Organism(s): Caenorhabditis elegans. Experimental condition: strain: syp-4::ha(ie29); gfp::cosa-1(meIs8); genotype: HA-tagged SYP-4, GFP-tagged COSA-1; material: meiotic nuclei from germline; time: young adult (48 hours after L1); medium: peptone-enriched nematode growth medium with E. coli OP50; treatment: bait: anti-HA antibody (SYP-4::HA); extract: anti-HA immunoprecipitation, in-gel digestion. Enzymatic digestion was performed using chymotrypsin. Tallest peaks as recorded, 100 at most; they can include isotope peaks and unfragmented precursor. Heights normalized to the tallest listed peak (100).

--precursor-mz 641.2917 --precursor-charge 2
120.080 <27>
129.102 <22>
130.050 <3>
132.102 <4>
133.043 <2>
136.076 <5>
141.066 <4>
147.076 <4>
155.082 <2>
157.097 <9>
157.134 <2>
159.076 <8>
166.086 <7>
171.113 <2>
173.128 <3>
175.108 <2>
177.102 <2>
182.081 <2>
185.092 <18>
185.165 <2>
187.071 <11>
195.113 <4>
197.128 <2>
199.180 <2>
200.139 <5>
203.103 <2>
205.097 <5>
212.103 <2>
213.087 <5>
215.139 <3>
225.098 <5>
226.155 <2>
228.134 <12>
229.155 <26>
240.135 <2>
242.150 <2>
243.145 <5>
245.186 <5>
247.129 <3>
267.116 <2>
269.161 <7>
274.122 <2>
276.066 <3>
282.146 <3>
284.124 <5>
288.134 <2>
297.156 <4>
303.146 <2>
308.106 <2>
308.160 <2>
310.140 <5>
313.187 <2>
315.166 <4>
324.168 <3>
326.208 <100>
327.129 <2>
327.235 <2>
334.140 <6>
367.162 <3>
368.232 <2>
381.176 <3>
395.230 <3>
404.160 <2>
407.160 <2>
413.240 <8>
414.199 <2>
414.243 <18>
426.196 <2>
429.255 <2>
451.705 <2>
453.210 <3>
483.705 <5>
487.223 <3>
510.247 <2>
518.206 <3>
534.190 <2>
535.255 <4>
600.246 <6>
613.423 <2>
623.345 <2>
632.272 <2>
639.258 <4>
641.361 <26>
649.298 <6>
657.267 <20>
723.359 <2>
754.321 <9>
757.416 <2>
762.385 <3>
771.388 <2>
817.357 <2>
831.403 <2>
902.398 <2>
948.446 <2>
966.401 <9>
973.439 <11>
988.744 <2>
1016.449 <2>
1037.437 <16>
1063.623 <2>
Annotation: y1 +L = 132.10; y2 +D = 247.13; y3 +C[+57.0215] = 407.16; y4 +K = 535.26; y5 +N = 649.30; y6 +I = 762.39; y8 +GE = 948.45; b2 +GE = 187.07; b3 +F = 334.14; y5-17 = 632.27; a2 = 159.08; Imm-F = 120.08; Imm-C(cam) = 133.04
Shortlist:
1. GEFGEINKC[+57.0215]DL (0.90)
Modified residues: carbamidomethylation on C9
Formula: C54H84N14O20S
Theoretical neutral mass: 1280.5707 Da
Precursor mass error: -1.4 ppm
Source protein: RRM domain-containing protein (rsp-8, Q9XTZ2)
Residues: 97-107
Species: Caenorhabditis elegans